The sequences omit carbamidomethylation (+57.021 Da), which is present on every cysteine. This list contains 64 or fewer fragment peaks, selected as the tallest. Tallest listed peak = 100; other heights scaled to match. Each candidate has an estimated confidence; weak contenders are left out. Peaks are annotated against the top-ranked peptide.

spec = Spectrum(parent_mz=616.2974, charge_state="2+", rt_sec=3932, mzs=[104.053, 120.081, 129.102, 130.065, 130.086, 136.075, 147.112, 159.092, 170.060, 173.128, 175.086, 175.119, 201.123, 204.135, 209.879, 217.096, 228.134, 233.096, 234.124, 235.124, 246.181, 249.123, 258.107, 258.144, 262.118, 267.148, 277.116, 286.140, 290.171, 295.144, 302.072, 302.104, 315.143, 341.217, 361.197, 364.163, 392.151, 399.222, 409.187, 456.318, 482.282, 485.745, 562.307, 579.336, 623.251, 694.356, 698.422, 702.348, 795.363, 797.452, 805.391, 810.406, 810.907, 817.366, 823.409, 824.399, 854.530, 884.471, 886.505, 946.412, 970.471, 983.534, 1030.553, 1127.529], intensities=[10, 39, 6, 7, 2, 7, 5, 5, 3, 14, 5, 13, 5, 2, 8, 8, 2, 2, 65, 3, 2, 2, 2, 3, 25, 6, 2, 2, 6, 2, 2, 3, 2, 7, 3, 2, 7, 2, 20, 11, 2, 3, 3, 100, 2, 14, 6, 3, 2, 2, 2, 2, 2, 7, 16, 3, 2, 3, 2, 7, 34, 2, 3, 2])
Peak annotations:
* 175.119 = y(1)
* 482.282 = y(4)
* 579.336 = y(5)
* 290.171 = y(5)(2+)
* 694.356 = y(6)
* 823.409 = y(7)
* 970.471 = y(8)
* 485.745 = y(8)(2+)
* 262.118 = b(2)
* 409.187 = b(3)
* 562.307 = y(5)-NH3
* 805.391 = y(7)-H2O
* 234.124 = a(2)
* 249.123 = int FE-CO
* 267.148 = int FF-CO
* 277.116 = int FE
* 295.144 = int FF
* 120.081 = Imm-F
Top candidate: NFFEDPGLHR (confident)
Calculated mass: 1230.5782 Da
Intensity explained: 65%
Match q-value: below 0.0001
Protein match: Uracil permease (BSQ49_03945, A0A3Q8C935)
Location: 270-279
Protein's organism: Liquorilactobacillus hordei
Measured neutral mass: 1230.580 Da
Stretches of unproven order: N1-F2, G7-H9

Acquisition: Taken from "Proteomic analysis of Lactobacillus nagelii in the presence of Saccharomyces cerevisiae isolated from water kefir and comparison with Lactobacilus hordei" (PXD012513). Digested with trypsin. Instrument used: Q Exactive HF. Fragmentation used: HCD.